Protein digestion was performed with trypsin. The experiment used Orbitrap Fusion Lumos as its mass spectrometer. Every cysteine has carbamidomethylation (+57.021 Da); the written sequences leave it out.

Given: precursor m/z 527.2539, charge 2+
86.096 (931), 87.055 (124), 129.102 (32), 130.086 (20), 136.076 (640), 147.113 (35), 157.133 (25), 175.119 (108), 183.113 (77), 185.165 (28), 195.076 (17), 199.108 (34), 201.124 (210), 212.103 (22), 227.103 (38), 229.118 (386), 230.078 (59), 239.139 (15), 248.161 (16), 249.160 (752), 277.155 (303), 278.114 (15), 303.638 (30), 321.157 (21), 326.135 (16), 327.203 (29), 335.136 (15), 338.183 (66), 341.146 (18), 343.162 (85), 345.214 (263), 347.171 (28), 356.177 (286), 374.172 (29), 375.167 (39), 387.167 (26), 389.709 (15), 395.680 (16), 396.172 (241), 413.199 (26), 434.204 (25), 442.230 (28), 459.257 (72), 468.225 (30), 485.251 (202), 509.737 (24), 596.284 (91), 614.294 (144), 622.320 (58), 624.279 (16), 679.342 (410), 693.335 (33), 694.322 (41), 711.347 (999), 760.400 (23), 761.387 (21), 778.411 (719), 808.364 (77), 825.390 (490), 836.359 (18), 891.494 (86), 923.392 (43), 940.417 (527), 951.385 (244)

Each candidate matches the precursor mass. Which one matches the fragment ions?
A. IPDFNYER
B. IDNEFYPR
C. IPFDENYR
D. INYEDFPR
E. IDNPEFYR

Selected: E, IDNPEFYR.

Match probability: 99%
Matched peaks: imm L/I (86.096), imm N (87.055), imm Y (136.076), y1 (175.119), internal PE-CO (199.108), a2 (201.124), internal NP (212.103), internal PE (227.103), b2 (229.118), internal DN (230.078), y2-NH3 (321.157), b3-NH3 (326.135), y2 (338.183), internal NPE (341.146), b3 (343.162), y5-H2O++ (347.171), y5++ (356.177), internal PEF (374.172), y6++ (413.199), y3-NH3 (468.225), y3 (485.251), y4-H2O (596.284), y4 (614.294), y5-H2O (693.335), y5-NH3 (694.322), y5 (711.347), y6-NH3 (808.364), y6 (825.390), y7-NH3 (923.392), y7 (940.417)
Further peaks fit a co-eluting peptide: YLVGYNPTK (2+, m/z 527.78): y1 (147.113), y2 (248.161), b2 (277.155), y3 (345.214), y4 (459.257), y5 (622.320), y6 (679.342), y7 (778.411), y8 (891.494)